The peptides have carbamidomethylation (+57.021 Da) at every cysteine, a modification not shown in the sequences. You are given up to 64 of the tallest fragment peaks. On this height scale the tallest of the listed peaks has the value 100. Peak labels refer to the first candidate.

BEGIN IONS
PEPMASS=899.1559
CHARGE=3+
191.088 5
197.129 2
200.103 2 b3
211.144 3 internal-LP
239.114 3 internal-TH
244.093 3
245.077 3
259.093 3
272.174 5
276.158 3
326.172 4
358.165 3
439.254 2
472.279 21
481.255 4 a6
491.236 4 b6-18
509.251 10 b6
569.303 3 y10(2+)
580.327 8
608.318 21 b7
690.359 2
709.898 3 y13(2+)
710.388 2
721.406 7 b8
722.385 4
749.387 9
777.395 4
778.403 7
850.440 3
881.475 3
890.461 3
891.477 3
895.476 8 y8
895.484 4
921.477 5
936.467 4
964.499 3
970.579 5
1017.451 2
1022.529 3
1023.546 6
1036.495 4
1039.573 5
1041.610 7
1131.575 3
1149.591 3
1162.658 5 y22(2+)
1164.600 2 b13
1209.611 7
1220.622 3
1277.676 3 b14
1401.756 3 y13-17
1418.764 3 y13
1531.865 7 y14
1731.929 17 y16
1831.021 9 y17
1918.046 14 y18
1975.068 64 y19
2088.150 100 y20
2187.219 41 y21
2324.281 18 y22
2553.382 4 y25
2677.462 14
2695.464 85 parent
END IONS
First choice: AAGATHVLGSVAELPALLEGPRPERPS
Certainty: confident
Precursor error: +0.2 ppm
Matched intensity: 71%
Bonds covered: 13 of 26
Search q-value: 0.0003
Protein match: Phosphonoacetaldehyde hydrolase (phnX, A0ABY3Z6H1)
Species: Streptomyces rimosus
Precursor neutral mass: 2694.446 Da
Order not fixed by the main ion series: A4-T5, A12-E13, P15-L17, L18-E19, G20-S27

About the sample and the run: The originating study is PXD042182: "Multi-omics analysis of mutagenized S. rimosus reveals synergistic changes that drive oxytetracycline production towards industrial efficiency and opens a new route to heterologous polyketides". Organism(s): Streptomyces rimosus subsp. rimosus. Recorded for this sample: material: cells. Protease used: trypsin. Measurements were performed with Q Exactive HF as the instrument. Fragments with a clear isotope pattern were recalculated as singly charged ions.